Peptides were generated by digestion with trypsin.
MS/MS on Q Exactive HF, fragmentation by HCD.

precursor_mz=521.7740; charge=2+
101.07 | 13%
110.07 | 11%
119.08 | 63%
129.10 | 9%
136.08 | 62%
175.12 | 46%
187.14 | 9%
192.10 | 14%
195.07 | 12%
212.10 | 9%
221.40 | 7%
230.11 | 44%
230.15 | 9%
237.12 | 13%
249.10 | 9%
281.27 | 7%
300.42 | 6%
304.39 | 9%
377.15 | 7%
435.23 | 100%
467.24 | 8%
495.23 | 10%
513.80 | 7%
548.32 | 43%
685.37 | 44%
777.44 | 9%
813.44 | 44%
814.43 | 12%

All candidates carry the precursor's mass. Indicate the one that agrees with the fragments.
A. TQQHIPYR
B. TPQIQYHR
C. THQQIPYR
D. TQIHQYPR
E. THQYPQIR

Pick A, TQQHIPYR. The matched b and y ions number 7 for A, 1 for B, 4 for C, 4 for D and 1 for E.

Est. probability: 0.99
Fragment assignments: Imm-Q at 101.07 | Imm-H at 110.07 | Imm-Y at 136.08 | y1+ at 175.12 | b2-H2O+ at 212.10 | b2+ at 230.11 | y3+ at 435.23 | a4+ at 467.24 | b4+ at 495.23 | y4+ at 548.32 | y5+ at 685.37 | y6+ at 813.44